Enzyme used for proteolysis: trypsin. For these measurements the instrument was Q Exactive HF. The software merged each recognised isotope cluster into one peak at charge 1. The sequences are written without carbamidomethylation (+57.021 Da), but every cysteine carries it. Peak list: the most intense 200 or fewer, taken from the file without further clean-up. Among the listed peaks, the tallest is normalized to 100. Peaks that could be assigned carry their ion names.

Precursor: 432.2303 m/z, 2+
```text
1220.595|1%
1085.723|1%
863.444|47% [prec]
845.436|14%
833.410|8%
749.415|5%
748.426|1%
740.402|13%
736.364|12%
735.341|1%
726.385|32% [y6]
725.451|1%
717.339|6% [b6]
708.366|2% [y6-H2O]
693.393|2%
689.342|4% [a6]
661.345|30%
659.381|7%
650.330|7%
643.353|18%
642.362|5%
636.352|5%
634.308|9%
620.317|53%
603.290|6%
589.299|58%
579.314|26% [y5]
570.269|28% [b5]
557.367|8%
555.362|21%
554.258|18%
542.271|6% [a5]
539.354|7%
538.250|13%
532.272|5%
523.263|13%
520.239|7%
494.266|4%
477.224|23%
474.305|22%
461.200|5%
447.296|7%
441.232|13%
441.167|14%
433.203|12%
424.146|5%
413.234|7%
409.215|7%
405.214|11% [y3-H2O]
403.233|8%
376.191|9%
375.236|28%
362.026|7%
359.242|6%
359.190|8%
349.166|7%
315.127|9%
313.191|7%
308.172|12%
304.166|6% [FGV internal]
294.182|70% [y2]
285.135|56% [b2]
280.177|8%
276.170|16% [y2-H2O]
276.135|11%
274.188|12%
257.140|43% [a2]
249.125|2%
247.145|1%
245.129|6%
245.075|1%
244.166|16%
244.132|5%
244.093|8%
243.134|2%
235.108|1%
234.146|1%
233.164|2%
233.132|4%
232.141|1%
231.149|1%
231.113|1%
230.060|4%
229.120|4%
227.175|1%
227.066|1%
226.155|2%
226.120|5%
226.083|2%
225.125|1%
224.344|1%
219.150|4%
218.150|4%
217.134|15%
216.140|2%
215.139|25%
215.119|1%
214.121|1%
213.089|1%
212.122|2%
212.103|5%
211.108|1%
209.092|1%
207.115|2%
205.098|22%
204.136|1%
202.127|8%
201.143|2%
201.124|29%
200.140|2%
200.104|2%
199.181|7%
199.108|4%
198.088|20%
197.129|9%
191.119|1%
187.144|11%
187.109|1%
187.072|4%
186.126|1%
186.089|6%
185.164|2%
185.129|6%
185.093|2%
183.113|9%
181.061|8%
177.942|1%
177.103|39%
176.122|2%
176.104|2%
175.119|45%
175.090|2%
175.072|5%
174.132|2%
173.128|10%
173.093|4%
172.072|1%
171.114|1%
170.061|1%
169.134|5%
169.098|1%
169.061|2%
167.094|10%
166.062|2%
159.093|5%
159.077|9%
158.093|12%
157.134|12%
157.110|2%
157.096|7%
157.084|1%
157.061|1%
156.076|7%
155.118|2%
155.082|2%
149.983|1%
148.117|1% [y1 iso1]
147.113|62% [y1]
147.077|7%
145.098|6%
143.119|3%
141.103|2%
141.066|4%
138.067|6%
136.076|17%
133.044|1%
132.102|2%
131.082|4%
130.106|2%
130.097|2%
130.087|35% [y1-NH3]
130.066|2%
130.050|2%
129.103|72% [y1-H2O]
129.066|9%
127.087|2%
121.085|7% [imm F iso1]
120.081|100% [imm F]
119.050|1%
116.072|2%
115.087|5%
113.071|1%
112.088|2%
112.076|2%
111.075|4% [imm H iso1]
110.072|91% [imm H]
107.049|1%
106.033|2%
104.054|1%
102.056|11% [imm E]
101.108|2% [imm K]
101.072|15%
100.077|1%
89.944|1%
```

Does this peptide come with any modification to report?
No, none.

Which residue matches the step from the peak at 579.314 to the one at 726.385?
Taking the difference yields 147.071, in agreement with phenylalanine (F), residue mass 147.068.

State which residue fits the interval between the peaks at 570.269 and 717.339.
The step is 147.070; phenylalanine (F) has residue mass 147.068 and matches it.

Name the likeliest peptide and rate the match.
HFGVEFK [0.90]

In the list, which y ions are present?
y1, y2, y5 and y6.